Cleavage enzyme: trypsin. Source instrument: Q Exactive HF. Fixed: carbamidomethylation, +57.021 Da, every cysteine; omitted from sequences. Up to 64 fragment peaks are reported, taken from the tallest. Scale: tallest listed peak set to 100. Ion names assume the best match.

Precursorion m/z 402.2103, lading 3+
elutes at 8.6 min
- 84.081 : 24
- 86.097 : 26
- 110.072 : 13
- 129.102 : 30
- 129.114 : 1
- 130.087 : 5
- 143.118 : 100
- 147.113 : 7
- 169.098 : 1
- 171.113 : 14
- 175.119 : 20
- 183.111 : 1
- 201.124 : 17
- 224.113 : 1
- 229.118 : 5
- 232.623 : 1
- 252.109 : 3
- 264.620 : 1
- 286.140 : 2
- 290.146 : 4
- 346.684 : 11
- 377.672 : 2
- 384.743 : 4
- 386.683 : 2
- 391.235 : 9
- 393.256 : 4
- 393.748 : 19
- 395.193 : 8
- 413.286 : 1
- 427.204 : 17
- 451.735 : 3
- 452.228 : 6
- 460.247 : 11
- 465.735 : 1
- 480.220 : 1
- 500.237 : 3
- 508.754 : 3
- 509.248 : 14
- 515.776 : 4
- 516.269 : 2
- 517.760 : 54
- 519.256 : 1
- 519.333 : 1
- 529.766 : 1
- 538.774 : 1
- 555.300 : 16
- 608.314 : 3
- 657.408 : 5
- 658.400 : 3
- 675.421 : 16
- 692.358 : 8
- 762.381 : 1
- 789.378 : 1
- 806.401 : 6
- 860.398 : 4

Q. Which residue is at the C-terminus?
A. Arginine, R.

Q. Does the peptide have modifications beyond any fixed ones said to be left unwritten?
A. None to report.

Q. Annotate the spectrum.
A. 84.081 = immonium K-NH3 | 86.097 = immonium L/I | 110.072 = immonium H | 129.114 = immonium R | 143.118 = a2 | 171.113 = b2 | 175.119 = y1 | 201.124 = internal ID-CO | 224.113 = internal NH-CO | 229.118 = internal ID | 252.109 = internal NH | 286.140 = b3 | 290.146 = y2 | 346.684 = y5²⁺ | 395.193 = y6-NH3²⁺ | 427.204 = y3 | 451.735 = y7-NH3²⁺ | 460.247 = y7²⁺ | 480.220 = internal DINH | 508.754 = y8-H2O²⁺ | 509.248 = y8-NH3²⁺ | 517.760 = y8²⁺ | 555.300 = y4 | 692.358 = y5 | 789.378 = y6-NH3 | 806.401 = y6

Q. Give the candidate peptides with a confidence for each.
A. GIDINHKHDR 0.99

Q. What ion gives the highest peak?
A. The m/z 143.118 peak is a2, meaning the first 2 residues (GI), charge 1+, minus CO.